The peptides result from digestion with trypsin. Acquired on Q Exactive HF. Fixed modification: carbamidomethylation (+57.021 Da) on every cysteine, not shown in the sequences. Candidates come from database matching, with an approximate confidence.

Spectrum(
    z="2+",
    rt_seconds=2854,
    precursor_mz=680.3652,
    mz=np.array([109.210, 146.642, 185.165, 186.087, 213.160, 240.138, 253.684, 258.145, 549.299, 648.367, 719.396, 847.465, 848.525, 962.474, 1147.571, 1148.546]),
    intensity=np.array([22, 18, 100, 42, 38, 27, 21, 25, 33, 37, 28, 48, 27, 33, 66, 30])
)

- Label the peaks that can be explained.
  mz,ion
549.299,y5
648.367,y6
719.396,y7
847.465,y8
1147.571,y11
213.160,b2
185.165,a2
186.087,int GQ
258.145,int AVS

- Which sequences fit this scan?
  VIGQDQAVSSISR
Posterior probability: 99%

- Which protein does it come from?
  ATP-dependent Clp protease, ATP-binding subunit (SPD_2022, A0A0H2ZP24, Streptococcus pneumoniae), residues 514 to 526.

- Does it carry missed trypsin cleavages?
  No missed cleavages.

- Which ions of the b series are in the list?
  b2.